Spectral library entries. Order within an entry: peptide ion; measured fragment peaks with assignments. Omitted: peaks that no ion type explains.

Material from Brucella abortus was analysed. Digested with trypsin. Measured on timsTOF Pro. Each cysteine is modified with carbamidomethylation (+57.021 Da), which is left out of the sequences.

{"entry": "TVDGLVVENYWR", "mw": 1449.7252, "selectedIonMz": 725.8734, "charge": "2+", "moz": [361.201, 468.246, 567.315, 585.331, 625.809, 638.301, 767.348, 866.423, 867.428, 965.491, 966.495, 1250.612], "rel": [19, 18, 11, 24, 15, 13, 57, 20, 20, 24, 24, 100], "ann": ["y2", "b5-H2O", "b6-H2O", "b6", "y10^2", "y4", "y5", "y6", "y6 M+1", "y7", "y7 M+1", "y10"]}
Assignment confidence: 99%

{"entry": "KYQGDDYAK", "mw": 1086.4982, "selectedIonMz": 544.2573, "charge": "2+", "moz": [275.141, 381.214, 403.202, 496.236, 668.288, 707.299, 779.327, 796.350, 941.402, 959.413, 1087.507], "rel": [3, 4, 3, 14, 12, 19, 3, 31, 8, 34, 100], "ann": ["b2-NH3", "y3", "b3-NH3", "y4", "y6", "b6", "y7-NH3", "y7", "b8", "y8", "prec"]}
Assignment confidence: 99%